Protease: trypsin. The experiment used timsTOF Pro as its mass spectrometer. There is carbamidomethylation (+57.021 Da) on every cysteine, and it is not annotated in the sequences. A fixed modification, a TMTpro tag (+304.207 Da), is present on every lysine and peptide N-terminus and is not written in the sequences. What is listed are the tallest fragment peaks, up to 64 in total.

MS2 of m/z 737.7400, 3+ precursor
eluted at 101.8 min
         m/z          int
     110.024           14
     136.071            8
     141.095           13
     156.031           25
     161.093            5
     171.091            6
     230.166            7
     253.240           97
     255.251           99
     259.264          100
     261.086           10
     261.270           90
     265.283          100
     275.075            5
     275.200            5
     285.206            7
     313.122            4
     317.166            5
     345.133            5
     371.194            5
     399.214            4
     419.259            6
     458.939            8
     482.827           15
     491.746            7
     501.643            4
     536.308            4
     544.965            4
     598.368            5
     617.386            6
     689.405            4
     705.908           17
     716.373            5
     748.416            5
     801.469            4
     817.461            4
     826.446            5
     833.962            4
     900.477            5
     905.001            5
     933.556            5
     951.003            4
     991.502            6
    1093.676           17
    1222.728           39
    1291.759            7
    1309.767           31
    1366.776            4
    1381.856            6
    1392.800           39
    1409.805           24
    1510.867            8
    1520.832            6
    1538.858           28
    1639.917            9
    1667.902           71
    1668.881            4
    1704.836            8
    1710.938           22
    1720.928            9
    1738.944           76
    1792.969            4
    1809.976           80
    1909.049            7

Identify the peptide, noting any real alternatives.
NLKEESTQEAAVLNG - 0.99

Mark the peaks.
y14 (1792.969), b1 (419.259), b3²⁺ (482.827), b4 (1093.676), b5 (1222.728), b6 (1309.767), b7²⁺ (705.908), b8 (1538.858), b9 (1667.902), b10 (1738.944), b11 (1809.976), b12 (1909.049), b6-H2O (1291.759), b7-H2O (1392.800), b8-H2O (1520.832), b10-H2O (1720.928), a8 (1510.867), a9 (1639.917), internal-EAAV (371.194)